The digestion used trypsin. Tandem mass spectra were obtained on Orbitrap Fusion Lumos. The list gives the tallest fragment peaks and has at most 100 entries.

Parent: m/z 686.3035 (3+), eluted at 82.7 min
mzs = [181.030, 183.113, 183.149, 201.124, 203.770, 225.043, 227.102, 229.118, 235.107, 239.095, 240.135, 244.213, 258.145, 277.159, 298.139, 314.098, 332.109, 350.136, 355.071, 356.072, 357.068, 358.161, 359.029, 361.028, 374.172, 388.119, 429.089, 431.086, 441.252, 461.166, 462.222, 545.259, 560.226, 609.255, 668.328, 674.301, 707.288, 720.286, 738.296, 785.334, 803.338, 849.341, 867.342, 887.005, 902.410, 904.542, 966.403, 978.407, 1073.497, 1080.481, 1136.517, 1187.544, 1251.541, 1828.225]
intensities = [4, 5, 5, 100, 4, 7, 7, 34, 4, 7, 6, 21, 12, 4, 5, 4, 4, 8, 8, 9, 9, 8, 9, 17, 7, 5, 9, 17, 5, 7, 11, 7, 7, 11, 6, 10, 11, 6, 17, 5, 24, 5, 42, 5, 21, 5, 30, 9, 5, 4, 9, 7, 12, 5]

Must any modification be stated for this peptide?
Yes, the peptide has oxidation on M14.

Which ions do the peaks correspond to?
a(2) = 201.12, y(7) = 867.34, b(2) = 229.12, y(8) = 966.40, y(7)-CH4SO = 803.34, y(8)-CH4SO = 902.41, y(6) = 738.30, y(11) = 1251.54, y(2)-H2O = 258.15, y(5) = 609.26, b(6) = 707.29, y(4) = 462.22, y(6)-CH4SO = 674.30, b(9) = 978.41, y(10) = 1136.52, b(3) = 358.16, SDF internal = 350.14, y(11)-CH4SO = 1187.54, y(5)-CH4SO = 545.26, b(5) = 560.23, y(6)-H2O = 720.29, ESD-H2O internal = 314.10, ESD internal = 332.11

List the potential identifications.
1. DLESDFVDGLVEEM[Oxidation]GEEK - 0.99

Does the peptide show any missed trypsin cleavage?
There are none.